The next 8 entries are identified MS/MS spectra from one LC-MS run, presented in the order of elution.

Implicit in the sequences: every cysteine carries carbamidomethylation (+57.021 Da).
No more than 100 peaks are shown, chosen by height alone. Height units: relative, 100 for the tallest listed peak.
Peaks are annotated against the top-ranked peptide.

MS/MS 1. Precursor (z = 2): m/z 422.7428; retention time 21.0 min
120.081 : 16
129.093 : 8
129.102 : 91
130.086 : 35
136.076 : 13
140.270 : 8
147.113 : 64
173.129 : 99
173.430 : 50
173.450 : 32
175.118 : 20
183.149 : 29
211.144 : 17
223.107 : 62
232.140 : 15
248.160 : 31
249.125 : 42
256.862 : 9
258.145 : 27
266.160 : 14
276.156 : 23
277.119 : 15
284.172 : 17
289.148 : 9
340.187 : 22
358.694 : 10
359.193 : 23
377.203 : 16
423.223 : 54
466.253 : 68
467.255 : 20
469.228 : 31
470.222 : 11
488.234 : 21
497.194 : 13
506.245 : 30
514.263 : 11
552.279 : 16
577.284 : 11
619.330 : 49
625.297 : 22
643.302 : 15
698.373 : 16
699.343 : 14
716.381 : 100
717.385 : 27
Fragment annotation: {"147.11": "y1", "248.16": "y2", "377.20": "y3", "506.25": "y4", "619.33": "y5", "716.38": "y6", "358.69": "y6^2+", "698.37": "b6", "129.10": "y1-H2O", "130.09": "y1-NH3", "359.19": "y3-H2O", "488.23": "y4-H2O", "340.19": "int PLE", "469.23": "int PLEE", "717.39": "y6 iso1"}
Suggested sequence: KPLEETK
Posterior probability: 99%
Backbone bonds with an ion: 6 of 6 | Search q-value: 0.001

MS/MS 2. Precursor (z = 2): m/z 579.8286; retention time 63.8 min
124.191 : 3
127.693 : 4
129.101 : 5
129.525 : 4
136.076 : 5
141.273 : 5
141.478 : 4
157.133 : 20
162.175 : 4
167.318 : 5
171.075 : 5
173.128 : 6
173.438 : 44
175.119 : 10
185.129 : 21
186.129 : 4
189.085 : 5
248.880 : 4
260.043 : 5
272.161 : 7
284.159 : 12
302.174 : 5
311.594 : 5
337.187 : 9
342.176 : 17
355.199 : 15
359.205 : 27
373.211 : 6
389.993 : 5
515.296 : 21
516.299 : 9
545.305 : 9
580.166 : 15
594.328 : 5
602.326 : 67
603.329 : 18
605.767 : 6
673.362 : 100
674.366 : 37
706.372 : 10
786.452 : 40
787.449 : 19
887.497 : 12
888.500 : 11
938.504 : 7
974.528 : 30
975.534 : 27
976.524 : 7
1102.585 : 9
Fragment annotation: {"175.12": "y1", "673.36": "y6", "337.19": "y6^2+", "786.45": "y7", "887.50": "y8", "272.16": "b3", "373.21": "b4", "355.20": "b4-H2O", "674.37": "y6 iso1", "787.45": "y7 iso1", "888.50": "y8 iso1"}
Suggested sequence: LGTTLDAQALR
Posterior probability: 85%
Backbone bonds with an ion: 4 of 10 | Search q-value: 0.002

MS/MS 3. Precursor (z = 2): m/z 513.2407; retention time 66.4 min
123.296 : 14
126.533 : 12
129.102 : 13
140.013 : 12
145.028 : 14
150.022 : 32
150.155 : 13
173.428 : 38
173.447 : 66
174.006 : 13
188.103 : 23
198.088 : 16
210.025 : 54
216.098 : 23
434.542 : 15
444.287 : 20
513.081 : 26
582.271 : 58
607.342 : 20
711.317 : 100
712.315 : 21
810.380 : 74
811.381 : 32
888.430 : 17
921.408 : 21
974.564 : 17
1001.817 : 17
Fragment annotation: {"582.27": "y4", "711.32": "y5", "810.38": "y6", "216.10": "b2", "198.09": "b2-H2O", "188.10": "a2", "712.32": "y5 iso1", "811.38": "y6 iso1"}
Suggested sequence: NTVEFMER
Posterior probability: 90%
Backbone bonds with an ion: 3 of 7 | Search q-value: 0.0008

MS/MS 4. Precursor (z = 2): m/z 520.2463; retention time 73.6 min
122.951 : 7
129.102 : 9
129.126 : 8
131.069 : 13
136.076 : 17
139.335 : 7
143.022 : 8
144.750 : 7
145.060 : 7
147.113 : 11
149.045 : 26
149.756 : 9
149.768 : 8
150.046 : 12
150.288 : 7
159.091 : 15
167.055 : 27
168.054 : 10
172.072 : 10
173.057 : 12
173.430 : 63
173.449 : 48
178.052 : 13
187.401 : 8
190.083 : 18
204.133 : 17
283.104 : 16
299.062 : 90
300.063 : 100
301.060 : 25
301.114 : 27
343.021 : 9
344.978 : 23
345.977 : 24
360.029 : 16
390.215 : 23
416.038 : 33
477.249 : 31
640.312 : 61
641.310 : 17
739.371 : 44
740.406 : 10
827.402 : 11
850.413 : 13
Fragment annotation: {"147.11": "y1", "204.13": "y2", "390.22": "y3", "477.25": "y4", "640.31": "y5", "739.37": "y6", "173.06": "b2", "301.11": "b3", "129.10": "y1-H2O", "850.41": "y7-NH3", "283.10": "b3-H2O", "145.06": "a2", "136.08": "imm Y", "159.09": "imm W", "641.31": "y5 iso1"}
Suggested sequence: DGQVYSWGK
Posterior probability: 99%
Backbone bonds with an ion: 7 of 8 | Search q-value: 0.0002

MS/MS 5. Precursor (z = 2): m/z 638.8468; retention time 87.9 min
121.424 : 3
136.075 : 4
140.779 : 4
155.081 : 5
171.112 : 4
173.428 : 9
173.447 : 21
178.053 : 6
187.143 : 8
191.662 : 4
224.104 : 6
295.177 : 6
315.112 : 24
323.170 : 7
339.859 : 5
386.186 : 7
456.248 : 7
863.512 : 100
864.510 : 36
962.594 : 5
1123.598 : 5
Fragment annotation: {"863.51": "y9", "962.59": "y10", "155.08": "b2", "315.11": "b3", "171.11": "int GI", "864.51": "y9 iso1"}
Suggested sequence: GPCVPGIAVGPPR
Posterior probability: 90%
Backbone bonds with an ion: 3 of 12 | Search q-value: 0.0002

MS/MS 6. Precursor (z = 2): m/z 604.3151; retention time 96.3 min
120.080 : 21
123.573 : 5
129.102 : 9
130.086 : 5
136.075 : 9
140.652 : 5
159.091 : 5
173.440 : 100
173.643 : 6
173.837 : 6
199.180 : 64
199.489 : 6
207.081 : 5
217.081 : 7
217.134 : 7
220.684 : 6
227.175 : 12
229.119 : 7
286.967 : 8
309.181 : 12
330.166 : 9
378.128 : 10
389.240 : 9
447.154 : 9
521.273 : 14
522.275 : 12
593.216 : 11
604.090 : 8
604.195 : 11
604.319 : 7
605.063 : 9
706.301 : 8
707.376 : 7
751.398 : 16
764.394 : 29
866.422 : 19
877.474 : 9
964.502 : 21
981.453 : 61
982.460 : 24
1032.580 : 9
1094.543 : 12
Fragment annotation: {"389.24": "y3", "751.40": "y6", "866.42": "y7", "981.45": "y8", "1094.54": "y9", "227.18": "b2", "129.10": "y1-H2O", "130.09": "y1-NH3", "199.18": "a2", "378.13": "int DDF", "120.08": "imm F", "982.46": "y8 iso1"}
Suggested sequence: LIDDFSQIEK
Posterior probability: 99%
Backbone bonds with an ion: 5 of 9 | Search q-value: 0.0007

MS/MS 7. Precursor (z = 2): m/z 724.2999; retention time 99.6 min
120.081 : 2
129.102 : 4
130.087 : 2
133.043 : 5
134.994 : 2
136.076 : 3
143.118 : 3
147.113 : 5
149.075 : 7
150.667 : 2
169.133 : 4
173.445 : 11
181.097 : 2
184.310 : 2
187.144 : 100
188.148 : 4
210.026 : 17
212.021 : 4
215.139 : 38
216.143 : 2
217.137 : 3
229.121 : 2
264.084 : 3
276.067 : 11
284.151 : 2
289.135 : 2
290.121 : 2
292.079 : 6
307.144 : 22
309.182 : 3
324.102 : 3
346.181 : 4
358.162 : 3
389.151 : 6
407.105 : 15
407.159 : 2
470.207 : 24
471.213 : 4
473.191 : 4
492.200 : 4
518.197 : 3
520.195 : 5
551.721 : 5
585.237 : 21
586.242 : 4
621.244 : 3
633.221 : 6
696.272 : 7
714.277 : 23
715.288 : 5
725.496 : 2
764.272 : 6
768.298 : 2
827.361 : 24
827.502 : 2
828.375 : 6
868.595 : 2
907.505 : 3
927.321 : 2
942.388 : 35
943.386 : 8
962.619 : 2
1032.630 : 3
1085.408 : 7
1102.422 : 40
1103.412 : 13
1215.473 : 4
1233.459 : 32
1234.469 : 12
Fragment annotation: {"147.11": "y1", "307.14": "y2", "470.21": "y3", "585.24": "y4", "714.28": "y5", "827.36": "y6", "942.39": "y7", "1102.42": "y8", "1233.46": "y9", "215.14": "b2", "346.18": "b3", "621.24": "b5", "129.10": "y1-H2O", "130.09": "y1-NH3", "289.14": "y2-H2O", "290.12": "y2-NH3", "696.27": "y5-H2O", "187.14": "a2", "229.12": "int DI", "264.08": "int MC-CO", "276.07": "int CD", "292.08": "int MC", "324.10": "int YC", "358.16": "int DIE", "389.15": "int CDI", "407.11": "int MCD", "473.19": "int DIED", "133.04": "imm C(cam)", "136.08": "imm Y", "188.15": "a2 iso1", "216.14": "b2 iso1", "471.21": "y3 iso1", "586.24": "y4 iso1", "943.39": "y7 iso1", "1234.47": "y9 iso1"}
Suggested sequence: TLMCDIEDYCK
Posterior probability: 99%
Backbone bonds with an ion: 9 of 10 | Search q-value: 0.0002

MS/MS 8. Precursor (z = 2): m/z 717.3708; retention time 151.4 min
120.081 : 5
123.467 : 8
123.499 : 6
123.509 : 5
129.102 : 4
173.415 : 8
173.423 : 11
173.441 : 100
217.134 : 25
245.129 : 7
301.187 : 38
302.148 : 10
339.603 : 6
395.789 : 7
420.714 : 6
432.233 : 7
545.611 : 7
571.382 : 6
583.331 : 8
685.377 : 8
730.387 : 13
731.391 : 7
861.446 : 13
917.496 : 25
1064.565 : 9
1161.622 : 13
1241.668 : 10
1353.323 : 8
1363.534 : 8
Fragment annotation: {"301.19": "y3", "432.23": "y4", "917.50": "y9", "1064.57": "y10", "1161.62": "y11", "129.10": "y1-H2O", "245.13": "a2", "583.33": "int PFGPLA", "120.08": "imm F"}
Suggested sequence: (ac)-MVPFGPLAFMPGK
Posterior probability: 90%
Backbone bonds with an ion: 5 of 12 | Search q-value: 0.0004

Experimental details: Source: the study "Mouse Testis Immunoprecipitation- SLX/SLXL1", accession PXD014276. The sample comes from Mus musculus. Testis lysate IP with SLX/SLXL1 antibody on protein A Dynabeads, on-bead trypsin digestion, C18 desalting, nano LC (C18 50 cm, 180 min gradient), Orbitrap Fusion, data-dependent CID. Recorded for this sample: material: testis lysate; treatment: SLX/SLXL1 antibody immunoprecipitation. The protease here was trypsin. Fragmentation used: HCD.